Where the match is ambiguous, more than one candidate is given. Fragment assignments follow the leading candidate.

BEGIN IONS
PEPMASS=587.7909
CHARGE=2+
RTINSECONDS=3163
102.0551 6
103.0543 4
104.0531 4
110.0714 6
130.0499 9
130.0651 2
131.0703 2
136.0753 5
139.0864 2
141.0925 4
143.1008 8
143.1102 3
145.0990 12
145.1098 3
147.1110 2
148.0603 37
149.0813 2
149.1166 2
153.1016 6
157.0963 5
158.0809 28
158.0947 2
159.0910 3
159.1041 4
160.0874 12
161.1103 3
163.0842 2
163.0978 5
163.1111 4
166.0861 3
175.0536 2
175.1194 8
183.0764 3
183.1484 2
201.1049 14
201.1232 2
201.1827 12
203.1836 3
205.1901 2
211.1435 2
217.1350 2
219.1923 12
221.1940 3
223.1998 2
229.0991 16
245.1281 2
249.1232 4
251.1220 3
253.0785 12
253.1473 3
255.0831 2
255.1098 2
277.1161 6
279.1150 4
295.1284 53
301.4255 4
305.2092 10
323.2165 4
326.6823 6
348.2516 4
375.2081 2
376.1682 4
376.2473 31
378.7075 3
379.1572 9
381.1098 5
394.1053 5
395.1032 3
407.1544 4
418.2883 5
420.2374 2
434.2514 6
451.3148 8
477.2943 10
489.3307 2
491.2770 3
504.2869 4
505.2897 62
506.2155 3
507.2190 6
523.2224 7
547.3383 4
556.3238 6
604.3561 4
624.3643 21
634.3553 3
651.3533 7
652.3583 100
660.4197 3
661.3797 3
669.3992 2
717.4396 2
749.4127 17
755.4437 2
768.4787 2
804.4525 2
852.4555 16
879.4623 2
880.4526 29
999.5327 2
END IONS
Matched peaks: 102.06 (Imm-E), 104.05 (Imm-M), 130.05 (y1-H2O), 148.06 (y1), 201.10 (PM-CO internal), 217.14 (FP-CO internal), 229.10 (PM internal), 245.13 (FP internal), 251.12 (MF-CO internal), 277.12 (y2-H2O), 279.12 (MF internal), 295.13 (y2), 348.25 (a1), 376.17 (FPM internal), 376.25 (b1), 477.29 (a2), 505.29 (b2), 523.22 (y4), 624.36 (a3), 634.36 (b3-H2O), 652.36 (b3), 749.41 (b4), 852.46 (a5), 880.45 (b5)
ID: [+304.2054]-AEFPMFE - confident
PTMs: an iTRAQ 8-plex tag on the N-terminus | Formula: C48[13C]7H79N10[15N]O15S | Precursor mass error: -0.9 ppm | Matched intensity: 57% | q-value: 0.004 | From protein: Phosphoglycerate mutase (C7M84_013057, A0A3R7LY50) | Order taken from the database: none

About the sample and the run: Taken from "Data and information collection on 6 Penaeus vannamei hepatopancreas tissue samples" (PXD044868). The sample analysed here came from Penaeus vannamei. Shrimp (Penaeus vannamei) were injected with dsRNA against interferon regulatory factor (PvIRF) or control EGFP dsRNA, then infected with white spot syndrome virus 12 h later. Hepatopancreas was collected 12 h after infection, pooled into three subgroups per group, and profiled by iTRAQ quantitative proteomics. Sample details: material: hepatopancreas; treatment: white spot syndrome virus infection; time: 12 h post infection. The protein sample was treated with trypsin for digestion. Analysis was carried out on Q Exactive HF.